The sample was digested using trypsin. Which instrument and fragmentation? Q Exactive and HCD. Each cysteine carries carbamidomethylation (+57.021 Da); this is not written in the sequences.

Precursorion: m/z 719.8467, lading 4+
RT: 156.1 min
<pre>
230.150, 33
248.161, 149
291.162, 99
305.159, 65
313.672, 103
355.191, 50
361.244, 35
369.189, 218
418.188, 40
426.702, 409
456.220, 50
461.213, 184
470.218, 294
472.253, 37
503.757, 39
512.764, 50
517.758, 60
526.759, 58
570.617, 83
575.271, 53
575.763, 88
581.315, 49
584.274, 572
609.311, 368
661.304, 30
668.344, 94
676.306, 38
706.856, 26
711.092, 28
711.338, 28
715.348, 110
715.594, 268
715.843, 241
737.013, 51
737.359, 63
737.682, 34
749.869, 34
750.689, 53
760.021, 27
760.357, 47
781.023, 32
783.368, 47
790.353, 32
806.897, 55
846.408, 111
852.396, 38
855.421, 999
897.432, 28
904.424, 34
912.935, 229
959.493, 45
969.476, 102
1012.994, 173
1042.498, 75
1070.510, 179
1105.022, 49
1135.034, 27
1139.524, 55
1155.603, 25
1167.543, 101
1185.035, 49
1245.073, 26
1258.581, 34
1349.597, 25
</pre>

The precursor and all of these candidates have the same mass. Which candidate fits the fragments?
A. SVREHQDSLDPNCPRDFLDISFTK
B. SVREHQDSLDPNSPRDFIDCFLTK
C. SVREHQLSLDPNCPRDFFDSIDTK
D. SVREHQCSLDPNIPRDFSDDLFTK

Candidate B: SVREHQDSLDPNSPRDFIDCFLTK.

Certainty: 0.99
Assigned peaks:
mz,ion
230.150,y2-H2O
248.161,y2
305.159,b5(2+)
361.244,y3
369.189,b6(2+)
418.188,b7-NH3(2+)
426.702,b7(2+)
456.220,int(SPRD)
461.213,b8-H2O(2+)
470.218,b8(2+)
472.253,b4
517.758,b9-H2O(2+)
526.759,b9(2+)
570.617,y14(3+)
575.271,b10-H2O(2+)
575.763,b10-NH3(2+)
581.315,a5
584.274,b10(2+)
609.311,b5
668.344,y5
715.348,precursor-H2O(4+)
715.594,precursor-NH3(4+)
715.843,precursor-NH3(4+) M+1
737.013,b19(3+)
749.869,y12(2+)
783.368,y6
790.353,b20(3+)
806.897,y13(2+)
846.408,y14-H2O(2+)
852.396,b7
855.421,y14(2+)
897.432,y22(3+)
904.424,y15-NH3(2+)
912.935,y15(2+)
969.476,y16(2+)
1012.994,y17(2+)
1070.510,y18(2+)
1105.022,b19(2+)
1167.543,b10
1185.035,b20(2+)